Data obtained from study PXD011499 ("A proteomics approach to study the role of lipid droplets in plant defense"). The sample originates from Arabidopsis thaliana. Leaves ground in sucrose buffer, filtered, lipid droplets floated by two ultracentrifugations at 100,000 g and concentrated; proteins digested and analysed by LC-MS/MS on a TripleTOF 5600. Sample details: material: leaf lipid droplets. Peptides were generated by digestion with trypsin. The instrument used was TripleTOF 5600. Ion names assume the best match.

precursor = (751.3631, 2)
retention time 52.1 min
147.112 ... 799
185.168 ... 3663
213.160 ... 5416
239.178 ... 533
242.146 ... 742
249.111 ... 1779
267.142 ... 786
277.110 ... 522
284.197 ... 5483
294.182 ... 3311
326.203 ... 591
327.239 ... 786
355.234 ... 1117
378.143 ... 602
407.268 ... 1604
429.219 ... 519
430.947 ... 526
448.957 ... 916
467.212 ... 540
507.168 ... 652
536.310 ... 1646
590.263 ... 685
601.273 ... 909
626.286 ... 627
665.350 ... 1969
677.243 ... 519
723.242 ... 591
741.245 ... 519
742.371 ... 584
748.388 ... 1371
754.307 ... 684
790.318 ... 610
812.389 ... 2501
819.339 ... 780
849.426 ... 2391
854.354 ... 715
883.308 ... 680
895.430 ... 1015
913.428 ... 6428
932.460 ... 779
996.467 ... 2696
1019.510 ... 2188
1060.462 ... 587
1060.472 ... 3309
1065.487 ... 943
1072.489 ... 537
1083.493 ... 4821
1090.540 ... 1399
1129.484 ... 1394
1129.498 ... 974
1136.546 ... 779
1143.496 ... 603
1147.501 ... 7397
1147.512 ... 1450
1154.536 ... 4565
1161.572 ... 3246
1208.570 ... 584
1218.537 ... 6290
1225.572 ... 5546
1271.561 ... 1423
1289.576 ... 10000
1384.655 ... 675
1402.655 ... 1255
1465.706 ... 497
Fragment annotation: y1 147.112, a2 185.168, b2 213.160, b3 284.197, y2 294.182, a4 327.239, b4 355.234, y3 407.268, y4 536.310, y5 665.350, p-H2O^2 742.371, y6-CH4SO 748.388, y6 812.389, y7-H2O 895.430, y7 913.428, y8-CH4SO 996.467, y8 1060.472, y9-H2O 1129.484, y9 1147.501, y10-CH4SO 1154.536, b11 1208.570, y10 1218.537, y11-CH4SO 1225.572, y11-H2O 1271.561, y11 1289.576, y12-H2O 1384.655, y12 1402.655
Candidate: VLAASM(+15.99)TM(+15.99)EEIFK
P(correct): 0.99
PTMs: oxidation on M6 and oxidation on M8; Chemical formula: C65H108N14O22S2; Calculated mass: 1500.7204 Da; Precursor mass error: -5.8 ppm; Bond coverage: 12 of 12; Residues whose order the peaks leave open: none